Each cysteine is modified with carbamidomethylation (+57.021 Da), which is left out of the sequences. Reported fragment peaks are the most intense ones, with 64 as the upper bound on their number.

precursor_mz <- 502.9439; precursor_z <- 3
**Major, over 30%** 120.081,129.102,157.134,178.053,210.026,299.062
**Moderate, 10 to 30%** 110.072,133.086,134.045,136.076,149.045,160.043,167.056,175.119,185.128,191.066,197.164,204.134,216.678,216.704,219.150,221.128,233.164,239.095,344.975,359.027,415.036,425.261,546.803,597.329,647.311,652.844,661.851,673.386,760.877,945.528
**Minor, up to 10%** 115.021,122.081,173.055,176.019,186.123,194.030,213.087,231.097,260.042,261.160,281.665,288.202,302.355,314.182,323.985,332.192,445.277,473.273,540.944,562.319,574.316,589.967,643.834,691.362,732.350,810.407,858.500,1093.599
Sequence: AIETFSGKVELQGK
ID confidence: 0.99
Error: +0.6 ppm
Intensity explained: 39%
Backbone bonds with an ion: 10 of 13
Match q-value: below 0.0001
Measured neutral mass: 1505.810 Da
Stretches of unproven order: A1-I2, G7-K8, G13-K14
Peak labels: 204.134 -> y2 +GK, 332.192 -> y3 +Q, 445.277 -> y4 +L, 574.316 -> y5 +E, 673.386 -> y6 +V, 858.500 -> y8 +GK, 945.528 -> y9 +S, 473.273 -> y9²⁺, 546.803 -> y10²⁺ +F, 597.329 -> y11²⁺ +T, 661.851 -> y12²⁺ +E, 185.128 -> b2 +AI, 129.102 -> y1-H2O, 186.123 -> y2-H2O, 314.182 -> y3-H2O, 652.844 -> y12-H2O²⁺, 643.834 -> b12-NH3²⁺, 157.134 -> a2, 120.081 -> F immonium

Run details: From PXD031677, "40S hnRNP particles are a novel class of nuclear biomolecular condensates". The sample is from Homo sapiens. Digestion was done with trypsin.